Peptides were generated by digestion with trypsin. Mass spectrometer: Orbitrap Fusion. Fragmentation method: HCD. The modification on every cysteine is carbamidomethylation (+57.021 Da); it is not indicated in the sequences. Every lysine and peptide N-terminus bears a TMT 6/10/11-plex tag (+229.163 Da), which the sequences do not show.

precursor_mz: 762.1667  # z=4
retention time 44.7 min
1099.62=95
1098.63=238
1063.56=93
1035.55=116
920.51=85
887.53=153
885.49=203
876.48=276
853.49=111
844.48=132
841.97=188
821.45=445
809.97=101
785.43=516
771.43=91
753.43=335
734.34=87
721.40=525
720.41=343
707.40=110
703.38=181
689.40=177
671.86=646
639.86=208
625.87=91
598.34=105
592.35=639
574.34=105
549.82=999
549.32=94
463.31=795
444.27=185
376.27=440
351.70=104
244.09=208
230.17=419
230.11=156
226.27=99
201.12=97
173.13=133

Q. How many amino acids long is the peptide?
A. Number of residues: 21.

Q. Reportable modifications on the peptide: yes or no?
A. Yes, the peptide has oxidation on M8.

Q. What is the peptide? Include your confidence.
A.
1. GNKEPNPM(+15.99)VQLSIQDVTQESK	0.99

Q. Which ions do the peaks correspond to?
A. LS-CO internal at 173.13; LS internal at 201.12; TQ internal at 230.11; whole tag at 230.17; QD internal at 244.09; y4-H2O++ at 351.70; y1+ at 376.27; b4++ at 444.27; y2+ at 463.31; b6++ at 549.82; y3-H2O+ at 574.34; y3+ at 592.35; b7++ at 598.34; b8++ at 671.86; y4-NH3+ at 703.38; y4+ at 720.41; b9++ at 721.40; b10++ at 785.43; y5+ at 821.45; b11++ at 841.97; b12-H2O++ at 876.48; b12++ at 885.49; b4+ at 887.53; y7+ at 1035.55; b15++ at 1063.56; b6+ at 1098.63